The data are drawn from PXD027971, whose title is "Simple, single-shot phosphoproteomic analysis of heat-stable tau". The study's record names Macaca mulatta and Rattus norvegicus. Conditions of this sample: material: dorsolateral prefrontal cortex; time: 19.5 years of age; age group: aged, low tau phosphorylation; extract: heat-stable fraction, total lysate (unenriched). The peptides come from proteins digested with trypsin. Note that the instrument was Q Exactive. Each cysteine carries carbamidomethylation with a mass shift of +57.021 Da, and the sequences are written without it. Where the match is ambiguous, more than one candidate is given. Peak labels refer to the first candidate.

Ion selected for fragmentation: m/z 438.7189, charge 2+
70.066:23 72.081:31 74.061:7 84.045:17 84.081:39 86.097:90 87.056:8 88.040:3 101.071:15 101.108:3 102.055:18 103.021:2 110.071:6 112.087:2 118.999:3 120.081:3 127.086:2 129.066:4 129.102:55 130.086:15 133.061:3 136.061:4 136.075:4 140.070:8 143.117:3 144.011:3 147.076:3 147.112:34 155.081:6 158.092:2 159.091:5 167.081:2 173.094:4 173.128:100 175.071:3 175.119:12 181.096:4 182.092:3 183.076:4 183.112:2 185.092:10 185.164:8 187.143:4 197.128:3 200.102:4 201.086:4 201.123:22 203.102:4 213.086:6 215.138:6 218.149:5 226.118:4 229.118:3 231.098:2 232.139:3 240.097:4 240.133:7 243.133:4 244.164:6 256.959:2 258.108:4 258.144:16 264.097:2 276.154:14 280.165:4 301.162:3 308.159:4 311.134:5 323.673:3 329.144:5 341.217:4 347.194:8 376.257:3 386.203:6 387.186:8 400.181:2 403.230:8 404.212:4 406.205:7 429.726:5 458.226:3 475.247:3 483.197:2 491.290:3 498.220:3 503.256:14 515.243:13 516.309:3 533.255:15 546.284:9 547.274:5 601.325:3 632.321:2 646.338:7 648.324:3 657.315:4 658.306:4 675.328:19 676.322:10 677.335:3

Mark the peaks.
74.061	imm(T)
84.045	imm(E-H2O)
84.081	imm(K-NH3)
86.097	imm(L/I)
101.071	imm(Q)
101.108	imm(K)
102.055	a1
129.102	y1-H2O
130.086	y1-NH3
147.112	y1
203.102	a2
213.086	b2-H2O
231.098	b2
258.144	y2-H2O
276.154	y2
323.673	y5^2
386.203	y3-H2O
387.186	y3-NH3
404.212	y3
515.243	y4-H2O
533.255	y4
646.338	y5

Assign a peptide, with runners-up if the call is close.
ETIEQEK [0.99]

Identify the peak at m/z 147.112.
That peak, m/z 147.112, is y1: the last residue (K), charge 1+.